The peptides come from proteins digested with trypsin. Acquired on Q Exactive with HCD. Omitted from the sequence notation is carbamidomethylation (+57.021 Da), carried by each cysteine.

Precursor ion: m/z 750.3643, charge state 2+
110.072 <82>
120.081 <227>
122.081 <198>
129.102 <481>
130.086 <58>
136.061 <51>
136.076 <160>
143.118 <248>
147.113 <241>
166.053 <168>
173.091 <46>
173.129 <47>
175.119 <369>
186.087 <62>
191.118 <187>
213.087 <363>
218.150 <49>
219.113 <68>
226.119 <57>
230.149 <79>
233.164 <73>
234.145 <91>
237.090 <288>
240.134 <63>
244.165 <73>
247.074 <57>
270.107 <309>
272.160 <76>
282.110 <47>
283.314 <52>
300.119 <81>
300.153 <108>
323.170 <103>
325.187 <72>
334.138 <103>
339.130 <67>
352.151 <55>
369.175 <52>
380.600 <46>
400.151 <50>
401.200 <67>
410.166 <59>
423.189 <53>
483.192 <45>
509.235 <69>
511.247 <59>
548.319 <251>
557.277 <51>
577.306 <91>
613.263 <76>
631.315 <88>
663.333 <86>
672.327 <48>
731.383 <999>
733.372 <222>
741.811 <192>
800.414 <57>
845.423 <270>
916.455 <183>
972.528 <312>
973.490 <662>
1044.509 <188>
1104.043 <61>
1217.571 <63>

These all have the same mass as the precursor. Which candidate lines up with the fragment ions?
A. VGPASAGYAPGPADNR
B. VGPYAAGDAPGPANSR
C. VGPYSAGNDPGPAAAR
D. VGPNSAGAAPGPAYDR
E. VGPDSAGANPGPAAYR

Answer: E
How many b and y ions match? 4 for A, 2 for B, 2 for C, 2 for D and 9 for E.

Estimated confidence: 99%
Explained peaks:
y7 731.383
y10 973.490
a2 129.102
y1 175.119
int(GPD) 270.107
y8 845.423
y11 1044.509
y9 916.455
imm Y 136.076
int(PGPA) 323.170
y5 577.306
int(PDS) 300.119
b6-H2O 509.235
int(PAA) 240.134
int(GPA) 226.119
b4 369.175
y12-H2O++ 557.277
y14++ 672.327
int(PDS-H2O) 282.110